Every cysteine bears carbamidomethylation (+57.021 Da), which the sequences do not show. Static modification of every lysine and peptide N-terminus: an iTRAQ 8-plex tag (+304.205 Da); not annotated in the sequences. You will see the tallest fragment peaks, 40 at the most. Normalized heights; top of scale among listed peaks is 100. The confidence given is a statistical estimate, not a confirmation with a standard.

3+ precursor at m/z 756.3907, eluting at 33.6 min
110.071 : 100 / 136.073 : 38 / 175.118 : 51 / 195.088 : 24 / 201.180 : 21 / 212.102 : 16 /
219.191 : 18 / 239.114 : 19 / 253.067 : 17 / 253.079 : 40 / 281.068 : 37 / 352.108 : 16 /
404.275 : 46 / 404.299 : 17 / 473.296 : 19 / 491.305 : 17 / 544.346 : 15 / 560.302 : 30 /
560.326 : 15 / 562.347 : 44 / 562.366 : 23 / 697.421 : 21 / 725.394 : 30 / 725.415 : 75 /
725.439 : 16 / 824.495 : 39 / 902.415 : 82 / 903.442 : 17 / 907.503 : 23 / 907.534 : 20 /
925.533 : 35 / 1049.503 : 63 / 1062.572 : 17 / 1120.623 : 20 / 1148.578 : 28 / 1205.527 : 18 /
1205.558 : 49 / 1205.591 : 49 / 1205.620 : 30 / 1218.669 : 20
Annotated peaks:
H immonium	110.071
Y immonium	136.073
y1+	175.118
internal-HG	195.088
internal-PN	212.102
internal-TH	239.114
b1+	404.275
b2-H2O+	473.296
b2+	491.305
b3-H2O+	544.346
b8++	560.302
b3+	562.347
b4+	725.415
b5+	824.495
y7+	902.415
b6-H2O+	907.534
b6+	925.533
b7+	1062.572
y10+	1205.558
b9+	1218.669
Top candidate: VSAYVTHGVFPNQSWDR [0.99]
Calculated mass: 2266.1438 Da
Error: +2.9 ppm
Bonds covered: 11 of 16
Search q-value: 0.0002
Protein match: ribose-phosphate diphosphokinase (Ahy_A07g031394, A0A444YEU5)
Protein's organism: Arachis hypogaea
Neutral mass: 2266.150 Da
Order not fixed by the main ion series: P11-D16

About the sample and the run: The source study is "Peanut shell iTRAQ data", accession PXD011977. The specimen is from Arachis hypogaea. Sample details: run type: fraction series; material: shell; extract: high-pH reversed-phase peptide fraction; itraq channels: mixed treatment conditions. Peptides were generated by digestion with trypsin. The instrument used was TripleTOF 5600.